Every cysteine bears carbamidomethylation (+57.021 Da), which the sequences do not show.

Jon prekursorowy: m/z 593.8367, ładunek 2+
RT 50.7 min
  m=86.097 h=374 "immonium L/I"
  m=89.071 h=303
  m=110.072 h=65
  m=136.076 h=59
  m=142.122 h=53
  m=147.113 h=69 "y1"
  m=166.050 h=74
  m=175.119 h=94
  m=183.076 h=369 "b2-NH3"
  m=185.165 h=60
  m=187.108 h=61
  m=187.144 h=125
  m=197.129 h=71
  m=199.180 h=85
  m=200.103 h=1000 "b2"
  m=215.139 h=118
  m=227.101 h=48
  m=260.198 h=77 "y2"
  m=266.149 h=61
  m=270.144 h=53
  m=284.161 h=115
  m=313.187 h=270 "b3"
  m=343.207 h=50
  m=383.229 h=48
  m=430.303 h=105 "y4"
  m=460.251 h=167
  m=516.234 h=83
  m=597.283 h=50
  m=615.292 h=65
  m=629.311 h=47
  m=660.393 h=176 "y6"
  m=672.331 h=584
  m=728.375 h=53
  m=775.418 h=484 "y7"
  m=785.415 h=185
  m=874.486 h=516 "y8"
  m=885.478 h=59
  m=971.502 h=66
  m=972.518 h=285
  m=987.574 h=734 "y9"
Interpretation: AQLVDTEGLLK, probability 99%
PTMs: none
Calculated mass: 1185.6605 Da
Error: -1.4 ppm
Precursor neutral mass: 1185.659 Da

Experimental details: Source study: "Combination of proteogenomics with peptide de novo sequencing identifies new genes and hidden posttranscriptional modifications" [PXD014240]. The sample analysed here came from Sordaria macrospora. Experimental condition: strain: R19027 (wild type); genotype: wild type; genome: PRJNA391581; material: mycelium; time: 7 days; medium: BMM liquid medium; method: trypsin digestion, pH 8. enzyme=trypsin.